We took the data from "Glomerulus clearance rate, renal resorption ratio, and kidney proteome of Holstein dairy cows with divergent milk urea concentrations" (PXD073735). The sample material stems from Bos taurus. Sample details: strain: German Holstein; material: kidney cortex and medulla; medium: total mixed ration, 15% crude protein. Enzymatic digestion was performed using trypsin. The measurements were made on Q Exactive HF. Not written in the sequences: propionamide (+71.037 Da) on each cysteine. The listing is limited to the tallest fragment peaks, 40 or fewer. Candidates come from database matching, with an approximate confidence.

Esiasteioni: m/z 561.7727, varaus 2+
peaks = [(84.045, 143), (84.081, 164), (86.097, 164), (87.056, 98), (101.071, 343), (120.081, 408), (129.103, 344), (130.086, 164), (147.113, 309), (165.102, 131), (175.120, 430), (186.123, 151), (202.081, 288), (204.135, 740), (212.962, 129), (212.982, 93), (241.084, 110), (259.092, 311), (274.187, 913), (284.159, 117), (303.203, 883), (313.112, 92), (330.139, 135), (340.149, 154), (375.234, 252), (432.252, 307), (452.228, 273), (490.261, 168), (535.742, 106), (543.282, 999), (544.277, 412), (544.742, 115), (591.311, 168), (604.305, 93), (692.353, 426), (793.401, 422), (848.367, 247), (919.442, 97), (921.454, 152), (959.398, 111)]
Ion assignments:
175.120 → y1+
375.234 → y3+
490.261 → y4+
591.311 → y5+
692.353 → y6+
793.401 → y7+
921.454 → y8+
202.081 → b2+
330.139 → b3+
452.228 → y8-H2O++
313.112 → b3-NH3+
84.045 → immonium Q-NH3
86.097 → immonium L/I
87.056 → immonium N
101.071 → immonium Q
Interpretation: SNQTTTDSLR
Match confidence: confident
PTMs: none
Chemical formula: C43H75N15O20
Precursor mass error: -0.4 ppm
Matched intensity: 32%
Protein match: CCR4-NOT transcription complex subunit 10 (CNOT10, A4IFB6)
Organism: Bos taurus
Order not shown by the fragments: S1-N2, S8-L9